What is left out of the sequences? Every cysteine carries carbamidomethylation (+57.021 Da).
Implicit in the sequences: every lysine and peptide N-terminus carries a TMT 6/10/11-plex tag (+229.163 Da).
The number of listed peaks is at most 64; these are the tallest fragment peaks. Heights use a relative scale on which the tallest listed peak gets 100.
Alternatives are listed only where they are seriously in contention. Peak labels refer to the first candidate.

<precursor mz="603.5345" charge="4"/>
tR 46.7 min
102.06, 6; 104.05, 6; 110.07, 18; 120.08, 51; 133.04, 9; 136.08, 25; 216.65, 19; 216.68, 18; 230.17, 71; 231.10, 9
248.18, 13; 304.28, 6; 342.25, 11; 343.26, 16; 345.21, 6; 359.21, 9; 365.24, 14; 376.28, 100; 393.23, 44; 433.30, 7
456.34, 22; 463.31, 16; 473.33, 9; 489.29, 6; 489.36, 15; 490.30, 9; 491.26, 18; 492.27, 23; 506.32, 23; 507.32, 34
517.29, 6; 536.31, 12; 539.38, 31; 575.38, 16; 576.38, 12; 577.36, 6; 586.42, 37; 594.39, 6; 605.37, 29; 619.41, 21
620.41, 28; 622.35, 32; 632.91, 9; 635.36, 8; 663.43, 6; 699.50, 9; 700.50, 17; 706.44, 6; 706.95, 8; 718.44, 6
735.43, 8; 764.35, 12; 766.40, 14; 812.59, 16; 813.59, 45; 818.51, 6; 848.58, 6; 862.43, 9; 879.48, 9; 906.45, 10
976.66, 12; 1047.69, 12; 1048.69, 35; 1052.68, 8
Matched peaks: 102.06 [imm(E)]; 104.05 [imm(M)]; 120.08 [imm(F)]; 133.04 [imm(C(cam))]; 230.17 [tag ion]; 359.21 [y4-H2O 2+]; 376.28 [y1]; 489.29 [a3]; 490.30 [y2-NH3]; 507.32 [y2]; 517.29 [b3]; 622.35 [y3]; 735.43 [y4]; 764.35 [b5]
Best hit: GTECSFSCNAGEFLDMK
Confidence: probable
Chemical formula: C96[13C]8H161N23[15N]2O34S3
Precursor error: +3.3 ppm
Explained intensity: 32%
Bonds covered: 6 of 16
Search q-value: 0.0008
Stretches of unproven order: G1-E3, C4-S5, F6-F13

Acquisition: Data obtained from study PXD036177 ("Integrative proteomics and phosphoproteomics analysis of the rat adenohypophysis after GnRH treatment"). Origin (species): Rattus norvegicus. Sample details: material: adenohypophysis; multiplexed conditions: negative control and GnRH (gonadorelin) treated. The proteins were cleaved with trypsin. These are HCD spectra acquired on Q Exactive HF.